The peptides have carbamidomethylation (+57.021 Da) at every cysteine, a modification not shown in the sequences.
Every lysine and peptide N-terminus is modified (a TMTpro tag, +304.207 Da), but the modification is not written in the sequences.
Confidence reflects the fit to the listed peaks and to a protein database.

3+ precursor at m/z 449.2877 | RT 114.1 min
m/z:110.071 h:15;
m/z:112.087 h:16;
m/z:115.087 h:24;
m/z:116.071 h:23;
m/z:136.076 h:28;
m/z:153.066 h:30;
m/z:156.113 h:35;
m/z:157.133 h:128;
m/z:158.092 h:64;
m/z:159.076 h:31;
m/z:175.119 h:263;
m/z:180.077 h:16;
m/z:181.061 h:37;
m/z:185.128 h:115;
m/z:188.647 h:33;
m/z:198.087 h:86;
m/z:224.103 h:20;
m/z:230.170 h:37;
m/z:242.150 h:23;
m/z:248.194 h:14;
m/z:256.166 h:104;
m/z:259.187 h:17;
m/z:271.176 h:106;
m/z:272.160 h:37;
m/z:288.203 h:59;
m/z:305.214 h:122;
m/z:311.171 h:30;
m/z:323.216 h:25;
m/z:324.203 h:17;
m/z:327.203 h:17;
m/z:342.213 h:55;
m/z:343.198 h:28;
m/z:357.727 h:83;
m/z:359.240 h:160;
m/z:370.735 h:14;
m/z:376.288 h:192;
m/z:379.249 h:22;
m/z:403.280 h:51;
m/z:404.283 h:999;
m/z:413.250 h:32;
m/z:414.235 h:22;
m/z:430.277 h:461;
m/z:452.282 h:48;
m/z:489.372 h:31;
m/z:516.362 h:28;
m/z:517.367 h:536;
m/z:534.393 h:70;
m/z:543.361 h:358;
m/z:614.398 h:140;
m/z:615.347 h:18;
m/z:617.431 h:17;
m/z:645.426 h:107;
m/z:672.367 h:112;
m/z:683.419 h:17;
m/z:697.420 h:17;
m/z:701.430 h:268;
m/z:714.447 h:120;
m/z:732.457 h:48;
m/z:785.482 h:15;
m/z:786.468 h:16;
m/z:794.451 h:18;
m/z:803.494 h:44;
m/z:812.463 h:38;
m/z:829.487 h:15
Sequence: VLQSALAAIR
Confidence: 99%
Mods: only the fixed ones
Formula: C54[13C]7H109N15[15N]2O16
Theoretical neutral mass: 1344.8414 Da
Mass error: -0.1 ppm
Share of listed intensity explained: 83%
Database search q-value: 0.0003
Species: Homo sapiens
Peak assignments:
m/z:110.071 h:15 ion:?;
m/z:112.087 h:16 ion:Imm-R-NH3;
m/z:115.087 h:24 ion:?;
m/z:116.071 h:23 ion:?;
m/z:136.076 h:28 ion:?;
m/z:153.066 h:30 ion:?;
m/z:156.113 h:35 ion:?;
m/z:157.133 h:128 ion:AL-CO internal;
m/z:158.092 h:64 ion:y1-NH3;
m/z:159.076 h:31 ion:SA internal;
m/z:175.119 h:263 ion:y1;
m/z:180.077 h:16 ion:?;
m/z:181.061 h:37 ion:?;
m/z:185.128 h:115 ion:AL internal;
m/z:188.647 h:33 ion:?;
m/z:198.087 h:86 ion:?;
m/z:224.103 h:20 ion:?;
m/z:230.170 h:37 ion:?;
m/z:242.150 h:23 ion:LQ internal;
m/z:248.194 h:14 ion:?;
m/z:256.166 h:104 ion:ALA internal;
m/z:259.187 h:17 ion:?;
m/z:271.176 h:106 ion:y2-NH3;
m/z:272.160 h:37 ion:SAL internal;
m/z:288.203 h:59 ion:y2;
m/z:305.214 h:122 ion:tag ion;
m/z:311.171 h:30 ion:?;
m/z:323.216 h:25 ion:?;
m/z:324.203 h:17 ion:?;
m/z:327.203 h:17 ion:ALAA internal;
m/z:342.213 h:55 ion:y3-NH3;
m/z:343.198 h:28 ion:SALA internal;
m/z:357.727 h:83 ion:?;
m/z:359.240 h:160 ion:y3;
m/z:370.735 h:14 ion:?;
m/z:376.288 h:192 ion:a1;
m/z:379.249 h:22 ion:?;
m/z:403.280 h:51 ion:?;
m/z:404.283 h:999 ion:b1;
m/z:413.250 h:32 ion:y4-NH3;
m/z:414.235 h:22 ion:?;
m/z:430.277 h:461 ion:y4;
m/z:452.282 h:48 ion:?;
m/z:489.372 h:31 ion:a2;
m/z:516.362 h:28 ion:?;
m/z:517.367 h:536 ion:b2;
m/z:534.393 h:70 ion:?;
m/z:543.361 h:358 ion:y5;
m/z:614.398 h:140 ion:y6;
m/z:615.347 h:18 ion:?;
m/z:617.431 h:17 ion:a3;
m/z:645.426 h:107 ion:b3;
m/z:672.367 h:112 ion:?;
m/z:683.419 h:17 ion:y7-H2O;
m/z:697.420 h:17 ion:?;
m/z:701.430 h:268 ion:y7;
m/z:714.447 h:120 ion:b4-H2O;
m/z:732.457 h:48 ion:b4;
m/z:785.482 h:15 ion:b5-H2O;
m/z:786.468 h:16 ion:b5-NH3;
m/z:794.451 h:18 ion:?;
m/z:803.494 h:44 ion:b5;
m/z:812.463 h:38 ion:y8-NH3;
m/z:829.487 h:15 ion:y8

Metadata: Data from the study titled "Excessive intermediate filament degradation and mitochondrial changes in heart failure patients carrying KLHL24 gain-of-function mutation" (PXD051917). Sample source (organism): Homo sapiens. Digestion enzyme: trypsin. Fragmentation was carried out by HCD, with Orbitrap Exploris 480 as the instrument.